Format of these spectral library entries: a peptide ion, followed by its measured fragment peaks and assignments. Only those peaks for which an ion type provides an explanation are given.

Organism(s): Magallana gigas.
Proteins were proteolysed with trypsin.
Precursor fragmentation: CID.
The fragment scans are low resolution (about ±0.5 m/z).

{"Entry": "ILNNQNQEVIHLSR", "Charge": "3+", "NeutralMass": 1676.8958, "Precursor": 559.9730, "mz_array": [199.1, 227.1, 375.4, 484.8, 512.2, 522.5, 548.2, 612.5, 625.3, 669.5, 726.5, 783.1], "intensity_array": [63, 72, 21, 172, 54, 141, 102, 64, 30, 163, 1000, 86], "label": ["a2", "b2", "y3", "y12^3+", "y4", "y13^3+", "y9^2+", "y10^2+", "y5", "y11^2+", "y12^2+", "y13^2+"]}
ID confidence: 99%